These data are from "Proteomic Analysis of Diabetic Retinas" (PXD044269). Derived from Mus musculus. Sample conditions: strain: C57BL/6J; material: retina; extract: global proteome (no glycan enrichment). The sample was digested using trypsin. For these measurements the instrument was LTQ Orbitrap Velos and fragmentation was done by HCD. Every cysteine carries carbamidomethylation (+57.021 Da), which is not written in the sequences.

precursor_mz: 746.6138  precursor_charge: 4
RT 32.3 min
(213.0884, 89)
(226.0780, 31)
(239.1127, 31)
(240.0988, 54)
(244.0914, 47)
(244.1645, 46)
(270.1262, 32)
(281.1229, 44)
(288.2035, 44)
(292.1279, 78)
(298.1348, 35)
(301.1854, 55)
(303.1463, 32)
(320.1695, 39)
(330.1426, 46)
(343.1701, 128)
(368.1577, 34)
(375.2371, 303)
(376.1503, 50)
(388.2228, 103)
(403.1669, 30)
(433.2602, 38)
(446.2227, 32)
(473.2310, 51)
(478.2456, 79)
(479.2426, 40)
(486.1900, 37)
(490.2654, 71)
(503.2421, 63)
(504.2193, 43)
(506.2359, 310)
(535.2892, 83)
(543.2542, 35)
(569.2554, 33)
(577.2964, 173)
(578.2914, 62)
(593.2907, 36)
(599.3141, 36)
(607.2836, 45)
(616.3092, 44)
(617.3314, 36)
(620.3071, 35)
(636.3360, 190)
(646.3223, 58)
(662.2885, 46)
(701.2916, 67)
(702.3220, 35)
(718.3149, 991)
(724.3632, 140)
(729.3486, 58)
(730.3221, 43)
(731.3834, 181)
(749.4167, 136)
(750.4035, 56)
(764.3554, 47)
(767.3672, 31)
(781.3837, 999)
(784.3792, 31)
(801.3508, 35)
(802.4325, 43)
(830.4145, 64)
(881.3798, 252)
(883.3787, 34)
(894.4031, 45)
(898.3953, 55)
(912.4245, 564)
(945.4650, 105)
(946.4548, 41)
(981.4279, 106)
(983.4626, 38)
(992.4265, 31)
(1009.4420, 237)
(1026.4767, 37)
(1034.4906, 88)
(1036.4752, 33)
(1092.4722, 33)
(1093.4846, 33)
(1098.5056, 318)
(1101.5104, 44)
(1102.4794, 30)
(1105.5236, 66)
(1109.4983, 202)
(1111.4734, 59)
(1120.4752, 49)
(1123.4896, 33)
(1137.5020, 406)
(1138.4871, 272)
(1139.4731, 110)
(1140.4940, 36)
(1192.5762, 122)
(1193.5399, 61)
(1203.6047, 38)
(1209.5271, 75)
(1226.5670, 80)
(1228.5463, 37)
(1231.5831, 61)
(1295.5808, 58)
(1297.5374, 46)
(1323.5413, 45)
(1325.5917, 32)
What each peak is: 244.1645 is y2 +PK | 301.1854 is y3 +G | 388.2228 is y4 +S | 535.2892 is y5 +F | 636.3360 is y6 +T | 749.4167 is y7 +L | 1034.4906 is y10 +D[-18.0106]GM | 1105.5236 is y11 +A | 1192.5762 is y12 +S | 912.4245 is y18++ | 320.1695 is b2 +YR | 433.2602 is b3 +L | 617.3314 is b5 +PS | 731.3834 is b6 +N | 945.4650 is b8 +VD | 1231.5831 is b11 +QSA | 616.3092 is b11++ | 303.1463 is b2-NH3 | 1109.4983 is b21-NH3++ | 1203.6047 is a11 | 292.1279 is internal-FSG
Best candidate: YRLPSNVDQSALSCSLSAD[-18.0106]GMLTFSGPK (0.80) / other (0.20)